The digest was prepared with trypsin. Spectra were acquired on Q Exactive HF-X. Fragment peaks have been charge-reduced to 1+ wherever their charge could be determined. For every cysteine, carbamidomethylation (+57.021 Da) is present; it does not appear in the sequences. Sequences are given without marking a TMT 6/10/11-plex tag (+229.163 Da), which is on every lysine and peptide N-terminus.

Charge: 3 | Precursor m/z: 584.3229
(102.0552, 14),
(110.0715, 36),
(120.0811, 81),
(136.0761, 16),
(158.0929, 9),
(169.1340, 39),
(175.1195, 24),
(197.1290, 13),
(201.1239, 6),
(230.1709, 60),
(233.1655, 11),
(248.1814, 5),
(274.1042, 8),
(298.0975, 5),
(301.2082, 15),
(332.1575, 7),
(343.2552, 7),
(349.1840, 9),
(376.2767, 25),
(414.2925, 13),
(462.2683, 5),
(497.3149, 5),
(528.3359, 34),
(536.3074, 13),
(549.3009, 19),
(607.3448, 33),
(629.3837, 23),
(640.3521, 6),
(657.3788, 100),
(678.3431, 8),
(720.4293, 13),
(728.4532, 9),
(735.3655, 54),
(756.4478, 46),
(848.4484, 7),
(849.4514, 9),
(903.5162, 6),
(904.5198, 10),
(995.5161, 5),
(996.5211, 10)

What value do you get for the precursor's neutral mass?
Evaluating 3 × (m/z − 1.00728) gives 1749.947 Da.

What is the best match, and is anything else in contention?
{"ALNEVFIGESLSSR": 0.99}

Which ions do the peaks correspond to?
{"imm E": 102.06, "imm F": 120.08, "y1-NH3": 158.09, "y1": 175.12, "internal SL": 201.12, "whole tag": 230.17, "internal GES": 274.10, "b1": 301.21, "y3-NH3": 332.16, "y3": 349.18, "b2": 414.29, "y4": 462.27, "b3": 528.34, "y5": 549.30, "a4": 629.38, "b4-NH3": 640.35, "b4": 657.38, "y6": 678.34, "a5": 728.45, "y7": 735.37, "b5": 756.45, "y8": 848.45, "b6": 903.52, "y9": 995.52}

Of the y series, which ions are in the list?
y1, y3, y4, y5, y6, y7, y8 and y9.

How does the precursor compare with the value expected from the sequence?
The deviation from the calculated m/z of 584.3227 is +0.3 ppm.